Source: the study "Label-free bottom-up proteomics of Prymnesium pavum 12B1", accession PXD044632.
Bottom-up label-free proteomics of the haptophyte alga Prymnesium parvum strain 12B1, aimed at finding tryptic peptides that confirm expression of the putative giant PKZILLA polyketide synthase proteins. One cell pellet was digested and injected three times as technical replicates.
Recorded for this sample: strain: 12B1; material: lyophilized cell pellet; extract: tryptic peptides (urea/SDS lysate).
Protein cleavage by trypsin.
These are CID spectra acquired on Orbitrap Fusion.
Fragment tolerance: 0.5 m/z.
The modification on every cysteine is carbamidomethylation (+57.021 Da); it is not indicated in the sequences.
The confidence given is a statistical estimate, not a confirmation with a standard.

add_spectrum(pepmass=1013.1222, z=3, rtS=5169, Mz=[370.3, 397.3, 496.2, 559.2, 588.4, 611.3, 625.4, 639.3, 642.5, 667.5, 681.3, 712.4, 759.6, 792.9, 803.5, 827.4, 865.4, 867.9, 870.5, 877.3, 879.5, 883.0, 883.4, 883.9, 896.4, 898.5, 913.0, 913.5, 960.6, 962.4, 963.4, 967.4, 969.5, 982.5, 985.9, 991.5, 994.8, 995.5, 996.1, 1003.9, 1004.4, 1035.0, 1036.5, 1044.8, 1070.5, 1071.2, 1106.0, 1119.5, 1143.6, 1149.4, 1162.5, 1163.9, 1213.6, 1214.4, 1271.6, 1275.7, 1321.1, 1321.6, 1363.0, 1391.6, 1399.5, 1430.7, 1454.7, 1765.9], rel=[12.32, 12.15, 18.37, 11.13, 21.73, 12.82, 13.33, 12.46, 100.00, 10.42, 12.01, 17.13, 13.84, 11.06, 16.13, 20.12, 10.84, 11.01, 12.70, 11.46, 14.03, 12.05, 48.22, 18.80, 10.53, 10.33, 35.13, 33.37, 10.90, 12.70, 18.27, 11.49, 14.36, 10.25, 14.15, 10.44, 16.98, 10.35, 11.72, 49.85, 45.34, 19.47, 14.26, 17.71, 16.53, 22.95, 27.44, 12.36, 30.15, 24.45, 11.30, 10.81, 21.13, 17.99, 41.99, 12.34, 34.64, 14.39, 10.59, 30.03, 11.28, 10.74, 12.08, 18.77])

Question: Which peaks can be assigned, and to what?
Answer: b4 (397.3) | b5 (496.2) | y5 (588.4) | b6 (611.3) | b7 (712.4) | b8 (827.4) | b18-H2O++ (879.5) | b9 (898.5) | y17++ (913.0) | b10 (969.5) | y19++ (1035.0) | y9 (1036.5) | b21++ (1044.8) | y20++ or a11 (1070.5) | y21++ (1106.0) | y10 (1149.4) | y22++ (1163.9) | b12 (1213.6) | b12 isotope (1214.4) | y24++ (1271.6) | y25++ (1321.1) | y12 (1399.5)

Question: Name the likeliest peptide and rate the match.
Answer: APEVVDTDAAEDPAAEGHILSMTEPNDSR
Reliability: confident

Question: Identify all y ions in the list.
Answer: y5, y9, y10, y12, y17, y19, y21, y22, y24 and y25.

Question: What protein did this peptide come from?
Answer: Alpha/beta hydrolase fold-3 domain-containing protein (AB1Y20_002913, A0AB34J9C6), residues 1130 to 1158.

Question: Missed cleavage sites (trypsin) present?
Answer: It has none.